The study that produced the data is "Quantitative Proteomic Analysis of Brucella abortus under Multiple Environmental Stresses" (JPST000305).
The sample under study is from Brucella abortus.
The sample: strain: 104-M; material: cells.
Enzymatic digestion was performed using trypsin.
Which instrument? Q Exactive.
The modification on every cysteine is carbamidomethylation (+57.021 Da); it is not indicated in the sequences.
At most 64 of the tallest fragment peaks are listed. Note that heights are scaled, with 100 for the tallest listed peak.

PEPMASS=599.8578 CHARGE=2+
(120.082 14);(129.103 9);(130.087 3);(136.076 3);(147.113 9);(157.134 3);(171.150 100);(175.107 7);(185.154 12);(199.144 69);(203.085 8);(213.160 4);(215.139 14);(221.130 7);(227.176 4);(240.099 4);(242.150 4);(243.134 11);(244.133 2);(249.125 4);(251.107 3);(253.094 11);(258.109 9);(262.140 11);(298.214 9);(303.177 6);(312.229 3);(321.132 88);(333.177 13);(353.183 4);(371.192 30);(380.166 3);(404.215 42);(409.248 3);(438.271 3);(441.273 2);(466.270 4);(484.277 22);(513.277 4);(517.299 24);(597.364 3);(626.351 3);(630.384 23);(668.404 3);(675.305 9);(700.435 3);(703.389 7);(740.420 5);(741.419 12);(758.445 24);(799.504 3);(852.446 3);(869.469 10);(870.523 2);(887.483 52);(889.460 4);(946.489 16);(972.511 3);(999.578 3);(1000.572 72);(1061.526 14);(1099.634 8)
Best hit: VVIEQLIAADK - 99%
PTMs: none
Intensity explained: 69%
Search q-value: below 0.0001
Order not fixed by the main ion series: none
Explained peaks:
147.11 y1+
262.14 y2+
333.18 y3+
404.22 y4+
517.30 y5+
630.38 y6+
758.45 y7+
887.48 y8+
1000.57 y9+
1099.63 y10+
199.14 b2+
312.23 b3+
441.27 b4+
129.10 y1-H2O+
130.09 y1-NH3+
244.13 y2-H2O+
741.42 y7-NH3+
869.47 y8-H2O+
171.15 a2+
213.16 internal-VI
215.14 internal-IE-CO
227.18 internal-LI
240.10 internal-EQ-H2O
242.15 internal-QL
243.13 internal-IE
258.11 internal-EQ
298.21 internal-LIA
353.18 internal-IEQ-H2O
371.19 internal-IEQ
484.28 internal-IEQL